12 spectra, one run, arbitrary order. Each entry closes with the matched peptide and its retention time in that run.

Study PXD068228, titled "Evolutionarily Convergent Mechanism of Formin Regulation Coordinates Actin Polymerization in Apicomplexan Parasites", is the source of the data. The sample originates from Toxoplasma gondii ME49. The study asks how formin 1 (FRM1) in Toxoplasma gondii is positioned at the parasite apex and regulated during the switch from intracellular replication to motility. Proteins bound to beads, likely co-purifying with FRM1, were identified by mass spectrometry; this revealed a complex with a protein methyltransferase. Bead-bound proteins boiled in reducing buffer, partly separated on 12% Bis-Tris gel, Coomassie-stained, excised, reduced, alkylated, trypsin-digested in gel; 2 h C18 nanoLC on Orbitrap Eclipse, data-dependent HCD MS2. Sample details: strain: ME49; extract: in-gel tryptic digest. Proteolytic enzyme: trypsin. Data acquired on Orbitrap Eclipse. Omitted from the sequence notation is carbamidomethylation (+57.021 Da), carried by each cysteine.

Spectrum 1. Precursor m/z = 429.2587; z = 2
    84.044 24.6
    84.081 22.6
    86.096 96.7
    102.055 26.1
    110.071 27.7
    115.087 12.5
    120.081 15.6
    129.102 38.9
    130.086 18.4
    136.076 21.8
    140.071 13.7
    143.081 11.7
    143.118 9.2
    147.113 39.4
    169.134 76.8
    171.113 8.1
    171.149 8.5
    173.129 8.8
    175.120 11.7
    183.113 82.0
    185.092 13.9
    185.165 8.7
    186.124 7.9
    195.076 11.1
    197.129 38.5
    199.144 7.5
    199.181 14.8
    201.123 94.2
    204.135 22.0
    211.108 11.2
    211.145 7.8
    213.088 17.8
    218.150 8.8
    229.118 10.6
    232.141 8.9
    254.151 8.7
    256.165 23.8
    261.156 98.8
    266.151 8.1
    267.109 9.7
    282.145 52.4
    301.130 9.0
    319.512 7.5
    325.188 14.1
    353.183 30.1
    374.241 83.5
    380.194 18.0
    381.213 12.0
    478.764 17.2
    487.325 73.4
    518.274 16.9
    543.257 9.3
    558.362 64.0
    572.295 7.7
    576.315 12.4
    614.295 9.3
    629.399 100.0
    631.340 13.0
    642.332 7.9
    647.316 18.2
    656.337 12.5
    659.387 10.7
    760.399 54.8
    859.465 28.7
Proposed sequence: EVAALLGGK (firm)
Peak assignments: {"84.044": "immonium E-H2O", "84.081": "immonium K-NH3", "86.096": "immonium L/I", "102.055": "a1", "115.087": "internal AA-CO", "129.102": "y1-H2O", "130.086": "y1-NH3", "143.081": "internal AA", "143.118": "internal VA-CO", "147.113": "y1", "171.113": "internal VA", "186.124": "y2-H2O", "201.123": "a2", "204.135": "y2", "211.108": "b2-H2O", "229.118": "b2", "256.165": "internal AAL", "261.156": "y3", "282.145": "b3-H2O", "353.183": "b4-H2O", "374.241": "y4", "487.325": "y5", "558.362": "y6", "629.399": "y7"}
Probably mixed in: ETVPVIEHYAK/3 at m/z 429.23, with y2 218.150, y3 381.213, y4 518.274, y5 647.316, y6 760.399, y7 859.465
Recorded at 40.0 min

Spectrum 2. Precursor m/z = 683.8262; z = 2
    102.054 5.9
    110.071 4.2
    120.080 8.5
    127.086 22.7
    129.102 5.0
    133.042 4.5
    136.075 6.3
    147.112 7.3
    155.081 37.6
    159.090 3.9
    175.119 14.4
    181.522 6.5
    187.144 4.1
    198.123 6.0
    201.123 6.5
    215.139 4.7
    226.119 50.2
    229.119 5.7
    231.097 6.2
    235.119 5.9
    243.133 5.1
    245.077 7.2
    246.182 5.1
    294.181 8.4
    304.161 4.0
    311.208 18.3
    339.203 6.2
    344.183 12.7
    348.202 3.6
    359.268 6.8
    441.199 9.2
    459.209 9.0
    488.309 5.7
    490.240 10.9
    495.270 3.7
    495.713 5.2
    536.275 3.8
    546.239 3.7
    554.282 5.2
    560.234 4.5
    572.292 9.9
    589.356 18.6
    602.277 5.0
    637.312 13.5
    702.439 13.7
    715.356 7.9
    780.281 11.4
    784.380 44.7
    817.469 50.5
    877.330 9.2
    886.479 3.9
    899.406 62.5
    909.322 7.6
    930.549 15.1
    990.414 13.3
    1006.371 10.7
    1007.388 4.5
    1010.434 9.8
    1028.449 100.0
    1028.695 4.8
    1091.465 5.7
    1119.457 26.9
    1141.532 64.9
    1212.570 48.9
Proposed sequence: GPALEDFFWER (firm)
Peak assignments: {"102.054": "immonium E", "120.080": "immonium F", "127.086": "a2", "155.081": "b2", "159.090": "immonium W", "175.119": "y1", "198.123": "a3", "215.139": "internal LE-CO", "226.119": "b3", "243.133": "internal LE", "245.077": "internal ED", "304.161": "y2", "311.208": "a4", "339.203": "b4", "441.199": "y6-H2O++", "490.240": "y3", "637.312": "y4", "784.380": "y5", "899.406": "y6", "1010.434": "y7-H2O", "1028.449": "y7", "1141.532": "y8", "1212.570": "y9"}
Recorded at 93.0 min

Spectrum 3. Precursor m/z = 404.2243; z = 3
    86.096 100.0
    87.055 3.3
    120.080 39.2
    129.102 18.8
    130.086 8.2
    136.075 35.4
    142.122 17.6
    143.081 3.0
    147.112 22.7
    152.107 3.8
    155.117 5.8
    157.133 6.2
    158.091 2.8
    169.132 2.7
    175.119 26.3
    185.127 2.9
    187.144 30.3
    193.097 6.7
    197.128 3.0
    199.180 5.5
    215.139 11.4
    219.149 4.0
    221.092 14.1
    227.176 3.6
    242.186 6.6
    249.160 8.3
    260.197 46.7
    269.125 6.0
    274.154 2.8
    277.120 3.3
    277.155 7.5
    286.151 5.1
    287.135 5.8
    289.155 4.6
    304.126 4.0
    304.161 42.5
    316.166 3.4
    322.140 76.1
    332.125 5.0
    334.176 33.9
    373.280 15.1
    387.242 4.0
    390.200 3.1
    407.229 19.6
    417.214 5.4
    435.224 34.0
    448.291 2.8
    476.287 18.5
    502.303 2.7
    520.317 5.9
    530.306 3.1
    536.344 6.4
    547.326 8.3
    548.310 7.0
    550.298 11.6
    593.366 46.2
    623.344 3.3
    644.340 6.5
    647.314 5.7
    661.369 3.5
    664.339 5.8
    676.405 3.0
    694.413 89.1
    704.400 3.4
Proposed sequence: KYLAANFVER (firm)
Peak assignments: {"86.096": "immonium L/I", "87.055": "immonium N", "120.080": "immonium F", "136.075": "immonium Y", "158.091": "y1-NH3", "175.119": "y1", "274.154": "b2-H2O", "286.151": "y2-H2O", "287.135": "y2-NH3", "304.161": "y2", "387.242": "b3-H2O", "448.291": "a4", "476.287": "b4", "547.326": "b5", "550.298": "y4", "644.340": "b6-NH3", "647.314": "y5-NH3", "661.369": "b6", "664.339": "y5"}
Recorded at 38.2 min

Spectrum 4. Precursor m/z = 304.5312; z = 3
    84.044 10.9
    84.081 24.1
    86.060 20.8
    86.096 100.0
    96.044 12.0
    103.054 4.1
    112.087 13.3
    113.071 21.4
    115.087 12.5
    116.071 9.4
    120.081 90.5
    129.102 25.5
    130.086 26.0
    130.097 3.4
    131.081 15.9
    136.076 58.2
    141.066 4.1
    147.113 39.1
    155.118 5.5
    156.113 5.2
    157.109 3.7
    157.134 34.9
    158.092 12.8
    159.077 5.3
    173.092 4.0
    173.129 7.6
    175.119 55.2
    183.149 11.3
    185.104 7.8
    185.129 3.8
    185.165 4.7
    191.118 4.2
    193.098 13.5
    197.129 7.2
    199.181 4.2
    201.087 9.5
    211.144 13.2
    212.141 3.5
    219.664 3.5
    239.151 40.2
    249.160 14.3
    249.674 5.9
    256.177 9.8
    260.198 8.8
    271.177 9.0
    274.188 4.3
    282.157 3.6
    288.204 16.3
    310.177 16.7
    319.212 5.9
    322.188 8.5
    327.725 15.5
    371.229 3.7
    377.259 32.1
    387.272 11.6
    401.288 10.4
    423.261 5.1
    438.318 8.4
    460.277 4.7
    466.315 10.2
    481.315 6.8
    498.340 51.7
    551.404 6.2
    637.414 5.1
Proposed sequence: GTVRPLLR (firm)
Peak assignments: {"86.096": "immonium L/I", "112.087": "immonium R-NH3", "131.081": "a2", "141.066": "b2-H2O", "157.109": "y1-H2O", "158.092": "y1-NH3", "159.077": "b2", "175.119": "y1", "249.674": "y4++", "271.177": "y2-NH3", "288.204": "y2", "319.212": "y5-NH3++", "327.725": "y5++", "377.259": "y6++", "401.288": "y3", "466.315": "internal VRPL", "481.315": "y4-NH3", "498.340": "y4", "637.414": "y5-NH3"}
Recorded at 18.2 min

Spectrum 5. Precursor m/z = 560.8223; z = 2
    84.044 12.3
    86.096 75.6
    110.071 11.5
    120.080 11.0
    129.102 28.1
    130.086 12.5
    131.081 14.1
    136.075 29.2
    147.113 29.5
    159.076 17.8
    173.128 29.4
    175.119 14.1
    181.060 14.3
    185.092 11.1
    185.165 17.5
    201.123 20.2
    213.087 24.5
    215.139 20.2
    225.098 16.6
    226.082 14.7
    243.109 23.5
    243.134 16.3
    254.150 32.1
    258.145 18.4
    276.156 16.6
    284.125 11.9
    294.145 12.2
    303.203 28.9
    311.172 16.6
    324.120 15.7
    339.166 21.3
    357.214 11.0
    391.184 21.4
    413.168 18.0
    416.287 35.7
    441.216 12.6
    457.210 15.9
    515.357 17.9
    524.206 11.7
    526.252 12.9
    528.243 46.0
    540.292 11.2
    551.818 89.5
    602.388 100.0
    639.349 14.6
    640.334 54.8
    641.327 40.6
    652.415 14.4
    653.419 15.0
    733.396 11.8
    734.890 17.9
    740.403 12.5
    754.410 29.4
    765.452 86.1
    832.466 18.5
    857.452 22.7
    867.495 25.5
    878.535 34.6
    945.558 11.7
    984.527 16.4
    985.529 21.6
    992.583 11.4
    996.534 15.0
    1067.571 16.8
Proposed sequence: QNLYSVLGVK (firm)
Peak assignments: {"84.044": "immonium Q-NH3", "86.096": "immonium L/I", "129.102": "y1-H2O", "130.086": "y1-NH3", "136.075": "immonium Y", "147.113": "y1", "225.098": "b2-H2O", "226.082": "b2-NH3", "243.109": "b2", "303.203": "y3", "339.166": "b3-NH3", "357.214": "internal SVLG", "416.287": "y4", "515.357": "y5", "551.818": "precursor-H2O++", "602.388": "y6", "765.452": "y7", "857.452": "b8-H2O", "878.535": "y8", "992.583": "y9"}
Probably mixed in: ASLEPDAELLLHDEK/3 at m/z 560.62, with b2 159.076, y2 276.156, y3 391.184, y4 528.243, y5 641.327, y6 754.410, y7 867.495, y8 996.534, y9 1067.571
Recorded at 69.5 min

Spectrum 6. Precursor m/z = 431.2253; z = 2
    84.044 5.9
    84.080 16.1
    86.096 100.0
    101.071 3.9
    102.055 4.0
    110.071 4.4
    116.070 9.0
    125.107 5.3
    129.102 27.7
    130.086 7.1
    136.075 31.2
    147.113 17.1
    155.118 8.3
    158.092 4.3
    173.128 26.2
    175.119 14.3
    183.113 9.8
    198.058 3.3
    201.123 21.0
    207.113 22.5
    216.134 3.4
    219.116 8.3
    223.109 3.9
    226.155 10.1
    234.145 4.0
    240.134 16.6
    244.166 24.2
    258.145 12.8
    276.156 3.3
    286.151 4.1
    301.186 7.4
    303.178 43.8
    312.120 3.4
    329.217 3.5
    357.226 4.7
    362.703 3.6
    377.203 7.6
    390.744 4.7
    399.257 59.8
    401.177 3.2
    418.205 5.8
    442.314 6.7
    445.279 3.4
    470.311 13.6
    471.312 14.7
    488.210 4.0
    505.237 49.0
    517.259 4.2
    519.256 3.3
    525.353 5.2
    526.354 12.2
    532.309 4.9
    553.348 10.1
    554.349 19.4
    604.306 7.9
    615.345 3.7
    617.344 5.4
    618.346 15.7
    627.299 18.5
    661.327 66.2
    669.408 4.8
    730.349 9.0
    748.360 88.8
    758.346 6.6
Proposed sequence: LSGVSDGAR (firm)
Peak assignments: {"86.096": "immonium L/I", "158.092": "y1-NH3", "173.128": "a2", "175.119": "y1", "183.113": "b2-H2O", "201.123": "b2", "240.134": "b3-H2O", "258.145": "b3", "286.151": "y3-NH3", "303.178": "y3", "401.177": "y4-NH3", "418.205": "y4", "488.210": "y5-NH3", "505.237": "y5", "604.306": "y6", "661.327": "y7", "730.349": "y8-H2O", "748.360": "y8"}
Recorded at 13.6 min

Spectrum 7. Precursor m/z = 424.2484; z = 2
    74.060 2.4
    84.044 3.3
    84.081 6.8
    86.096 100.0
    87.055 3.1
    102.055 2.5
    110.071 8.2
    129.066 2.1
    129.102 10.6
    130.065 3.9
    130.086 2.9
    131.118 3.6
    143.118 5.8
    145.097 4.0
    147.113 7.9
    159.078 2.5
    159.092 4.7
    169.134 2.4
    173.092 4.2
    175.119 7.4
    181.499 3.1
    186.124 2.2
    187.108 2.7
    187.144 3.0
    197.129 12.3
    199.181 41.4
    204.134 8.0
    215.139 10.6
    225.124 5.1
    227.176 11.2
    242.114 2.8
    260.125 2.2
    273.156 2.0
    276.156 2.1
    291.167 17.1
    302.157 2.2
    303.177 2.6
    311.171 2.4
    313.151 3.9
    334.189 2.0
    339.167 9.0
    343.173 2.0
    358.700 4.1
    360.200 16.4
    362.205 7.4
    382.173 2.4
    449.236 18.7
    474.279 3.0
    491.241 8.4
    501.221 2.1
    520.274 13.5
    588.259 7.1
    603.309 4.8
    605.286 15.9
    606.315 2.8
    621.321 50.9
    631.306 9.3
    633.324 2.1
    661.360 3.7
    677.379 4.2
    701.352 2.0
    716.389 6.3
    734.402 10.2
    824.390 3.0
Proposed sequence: LLTASASGK (firm)
Peak assignments: {"74.060": "immonium T", "84.081": "immonium K-NH3", "86.096": "immonium L/I", "129.102": "y1-H2O", "130.086": "y1-NH3", "147.113": "y1", "159.078": "internal AS", "173.092": "y4-NH3++", "186.124": "y2-H2O", "187.108": "y2-NH3", "187.144": "internal LT-CO", "197.129": "internal LT-H2O", "199.181": "a2", "204.134": "y2", "215.139": "internal LT", "225.124": "y5++", "227.176": "b2", "242.114": "internal TAS-H2O", "260.125": "internal TAS", "273.156": "y3-H2O", "291.167": "y3", "302.157": "y7-H2O++", "358.700": "y8-H2O++", "362.205": "y4", "449.236": "y5", "520.274": "y6", "603.309": "y7-H2O", "621.321": "y7", "716.389": "y8-H2O", "734.402": "y8"}
Recorded at 15.8 min

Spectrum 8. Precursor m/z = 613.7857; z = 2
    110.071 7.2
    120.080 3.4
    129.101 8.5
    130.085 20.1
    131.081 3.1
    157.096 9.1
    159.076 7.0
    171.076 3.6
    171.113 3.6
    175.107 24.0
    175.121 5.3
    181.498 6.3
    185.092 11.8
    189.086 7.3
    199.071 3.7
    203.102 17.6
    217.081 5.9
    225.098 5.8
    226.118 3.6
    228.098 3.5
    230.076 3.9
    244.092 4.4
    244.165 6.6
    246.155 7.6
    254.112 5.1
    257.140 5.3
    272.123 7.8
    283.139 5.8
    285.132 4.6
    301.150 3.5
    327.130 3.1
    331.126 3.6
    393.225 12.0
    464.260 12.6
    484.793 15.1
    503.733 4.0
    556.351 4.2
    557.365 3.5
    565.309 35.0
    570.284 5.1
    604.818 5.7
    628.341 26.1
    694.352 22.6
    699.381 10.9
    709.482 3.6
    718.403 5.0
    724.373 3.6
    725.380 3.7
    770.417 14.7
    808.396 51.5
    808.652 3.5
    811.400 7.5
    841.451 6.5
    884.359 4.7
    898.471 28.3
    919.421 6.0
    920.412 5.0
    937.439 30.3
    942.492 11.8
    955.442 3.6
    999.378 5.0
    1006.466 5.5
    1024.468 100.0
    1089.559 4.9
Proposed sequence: TTSENETAFAR (firm)
Peak assignments: {"120.080": "immonium F", "171.076": "internal TS-H2O", "175.107": "a2", "175.121": "y1", "185.092": "b2-H2O", "189.086": "internal TS", "199.071": "internal SE-H2O", "203.102": "b2", "217.081": "internal SE", "244.092": "internal EN", "246.155": "y2", "272.123": "b3-H2O", "331.126": "internal SEN", "393.225": "y3", "464.260": "y4", "503.733": "y9-H2O++", "565.309": "y5", "694.352": "y6", "808.396": "y7", "919.421": "y8-H2O", "920.412": "y8-NH3", "937.439": "y8", "1006.466": "y9-H2O", "1024.468": "y9"}
Probably mixed in: GDGVGAAAPPATSR/2 at m/z 613.81, with b3 230.076, y6 628.341, y7 699.381, y8 770.417, y9 841.451, y10 898.471
Recorded at 18.8 min

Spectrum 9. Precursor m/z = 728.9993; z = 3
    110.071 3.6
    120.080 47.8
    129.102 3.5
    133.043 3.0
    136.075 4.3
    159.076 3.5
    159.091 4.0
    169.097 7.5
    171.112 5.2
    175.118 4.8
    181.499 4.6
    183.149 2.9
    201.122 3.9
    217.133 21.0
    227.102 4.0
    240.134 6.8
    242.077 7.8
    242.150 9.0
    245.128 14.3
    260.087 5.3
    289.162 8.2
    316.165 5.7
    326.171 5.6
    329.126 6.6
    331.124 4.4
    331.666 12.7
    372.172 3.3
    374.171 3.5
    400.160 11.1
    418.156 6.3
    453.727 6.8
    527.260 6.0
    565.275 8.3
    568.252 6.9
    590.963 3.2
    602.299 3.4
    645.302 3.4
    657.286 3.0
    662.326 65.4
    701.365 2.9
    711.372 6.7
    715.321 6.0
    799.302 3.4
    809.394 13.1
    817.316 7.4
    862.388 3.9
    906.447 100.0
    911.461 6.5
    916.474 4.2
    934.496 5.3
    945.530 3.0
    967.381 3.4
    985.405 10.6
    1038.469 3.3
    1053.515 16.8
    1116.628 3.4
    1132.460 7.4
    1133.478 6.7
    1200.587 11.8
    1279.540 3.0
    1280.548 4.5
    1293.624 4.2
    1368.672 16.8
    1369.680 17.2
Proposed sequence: GSDASPAACPAFFPFPFEGGR (firm)
Peak assignments: {"120.080": "immonium F", "133.043": "immonium C(cam)", "159.076": "internal AS", "169.097": "internal PA", "175.118": "y1", "217.133": "internal FP-CO", "240.134": "internal PAA", "242.077": "b3-H2O", "245.128": "internal FP", "260.087": "b3", "289.162": "y3", "316.165": "internal PAF", "329.126": "internal ACP", "331.124": "b4", "331.666": "y6++", "374.171": "internal PFE", "418.156": "b5", "453.727": "y8++", "527.260": "y9++", "565.275": "y5", "568.252": "internal PAACPA", "645.302": "y6-NH3", "657.286": "b8", "662.326": "y6", "799.302": "b9-H2O", "809.394": "y7", "817.316": "b9", "906.447": "y8", "985.405": "b11", "1053.515": "y9", "1200.587": "y10", "1279.540": "b13", "1280.548": "b13 isotope", "1368.672": "y12", "1369.680": "y12 isotope"}
Recorded at 103.4 min

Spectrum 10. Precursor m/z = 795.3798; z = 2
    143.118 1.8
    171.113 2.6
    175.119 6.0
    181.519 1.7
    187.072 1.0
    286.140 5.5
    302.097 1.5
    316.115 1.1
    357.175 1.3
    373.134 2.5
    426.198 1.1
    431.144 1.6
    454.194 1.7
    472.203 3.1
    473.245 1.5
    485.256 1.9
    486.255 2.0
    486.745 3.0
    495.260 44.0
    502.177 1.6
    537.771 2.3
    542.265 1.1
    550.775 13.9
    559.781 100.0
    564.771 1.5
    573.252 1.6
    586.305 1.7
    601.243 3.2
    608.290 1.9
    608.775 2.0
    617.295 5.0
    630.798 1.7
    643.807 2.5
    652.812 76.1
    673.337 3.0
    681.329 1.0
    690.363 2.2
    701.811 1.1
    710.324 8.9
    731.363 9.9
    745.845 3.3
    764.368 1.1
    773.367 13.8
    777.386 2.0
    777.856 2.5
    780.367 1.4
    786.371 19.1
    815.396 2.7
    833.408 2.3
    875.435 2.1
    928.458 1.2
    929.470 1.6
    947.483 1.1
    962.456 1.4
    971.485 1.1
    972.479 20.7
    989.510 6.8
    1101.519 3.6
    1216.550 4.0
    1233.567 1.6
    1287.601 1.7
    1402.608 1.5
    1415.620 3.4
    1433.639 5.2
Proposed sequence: VADADEPTTSTGNRR (firm)
Peak assignments: {"143.118": "a2", "171.113": "b2", "175.119": "y1", "187.072": "internal AD", "286.140": "b3", "302.097": "internal DAD", "316.115": "internal ADE", "357.175": "b4", "373.134": "internal ADAD", "454.194": "b5-H2O", "472.203": "b5", "485.256": "y4-NH3", "486.255": "y9-H2O++", "486.745": "y9-NH3++", "495.260": "y9++", "550.775": "y10-H2O++", "559.781": "y10++", "573.252": "a6", "586.305": "y5-NH3", "601.243": "b6", "608.290": "y11-H2O++", "608.775": "y11-NH3++", "617.295": "y11++", "643.807": "y12-H2O++", "652.812": "y12++", "673.337": "y6-NH3", "690.363": "y6", "701.811": "y13-NH3++", "710.324": "y13++", "745.845": "y14++", "786.371": "precursor-H2O++", "875.435": "y8-NH3", "971.485": "y9-H2O", "972.479": "y9-NH3", "989.510": "y9", "1101.519": "y10-NH3", "1216.550": "y11-NH3", "1233.567": "y11", "1287.601": "y12-NH3", "1402.608": "y13-NH3", "1415.620": "b14"}
Recorded at 12.2 min

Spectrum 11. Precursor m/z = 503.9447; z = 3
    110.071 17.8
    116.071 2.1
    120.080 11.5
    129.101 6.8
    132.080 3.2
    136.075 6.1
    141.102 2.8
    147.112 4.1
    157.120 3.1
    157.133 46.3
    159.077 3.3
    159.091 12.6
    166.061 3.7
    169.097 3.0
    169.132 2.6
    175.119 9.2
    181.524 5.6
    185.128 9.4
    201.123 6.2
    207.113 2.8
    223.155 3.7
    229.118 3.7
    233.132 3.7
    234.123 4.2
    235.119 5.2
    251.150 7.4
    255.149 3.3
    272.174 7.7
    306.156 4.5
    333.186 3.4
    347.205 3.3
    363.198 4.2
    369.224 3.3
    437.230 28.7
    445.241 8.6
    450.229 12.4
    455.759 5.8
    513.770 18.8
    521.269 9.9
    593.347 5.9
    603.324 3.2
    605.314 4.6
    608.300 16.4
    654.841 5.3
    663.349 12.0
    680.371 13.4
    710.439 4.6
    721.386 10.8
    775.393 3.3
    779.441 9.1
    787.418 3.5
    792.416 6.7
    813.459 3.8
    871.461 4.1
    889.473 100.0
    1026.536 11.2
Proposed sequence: ALWIHPALSASSTR (firm)
Peak assignments: {"110.071": "immonium H", "141.102": "internal PA-CO", "157.133": "a2", "159.077": "internal SA", "159.091": "immonium W", "169.097": "internal PA", "175.119": "y1", "185.128": "b2", "201.123": "internal LS", "223.155": "internal IH-CO", "235.119": "internal HP", "251.150": "internal IH", "306.156": "internal HPA", "363.198": "y3", "437.230": "internal WIH", "445.241": "y9++", "450.229": "y4", "513.770": "y10++", "521.269": "y5", "608.300": "y6", "654.841": "y12-NH3++", "663.349": "y12++", "721.386": "y7", "775.393": "y8-NH3", "792.416": "y8", "871.461": "y9-H2O", "889.473": "y9", "1026.536": "y10"}
Recorded at 58.3 min

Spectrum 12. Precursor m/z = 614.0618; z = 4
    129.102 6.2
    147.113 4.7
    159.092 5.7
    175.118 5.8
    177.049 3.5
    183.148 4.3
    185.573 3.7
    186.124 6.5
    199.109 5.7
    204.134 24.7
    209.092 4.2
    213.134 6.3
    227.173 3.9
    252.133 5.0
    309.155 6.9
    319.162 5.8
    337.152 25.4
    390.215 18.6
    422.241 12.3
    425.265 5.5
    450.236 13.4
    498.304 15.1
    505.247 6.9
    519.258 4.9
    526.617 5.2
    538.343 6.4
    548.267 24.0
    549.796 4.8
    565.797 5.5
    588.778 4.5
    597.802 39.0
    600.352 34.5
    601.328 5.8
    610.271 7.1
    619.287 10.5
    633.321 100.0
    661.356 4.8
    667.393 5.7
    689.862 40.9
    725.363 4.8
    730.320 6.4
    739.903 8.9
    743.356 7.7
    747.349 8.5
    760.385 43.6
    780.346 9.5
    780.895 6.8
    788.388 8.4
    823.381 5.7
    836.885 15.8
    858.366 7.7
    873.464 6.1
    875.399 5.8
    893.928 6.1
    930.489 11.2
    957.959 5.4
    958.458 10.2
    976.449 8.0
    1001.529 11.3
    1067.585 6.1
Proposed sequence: IRIDPM[Oxidation]THDVALVTQQNWDGK (firm)
Peak assignments: {"129.102": "y1-H2O", "147.113": "y1", "159.092": "immonium W", "186.124": "y2-H2O", "204.134": "y2", "319.162": "y3", "498.304": "b4", "505.247": "y4", "548.267": "b9++", "597.802": "b10++", "619.287": "y5", "633.321": "b11++", "689.862": "b12++", "725.363": "b6-NH3", "730.320": "y6-NH3", "747.349": "y6", "858.366": "y7-NH3", "875.399": "y7", "976.449": "y8"}
Recorded at 66.2 min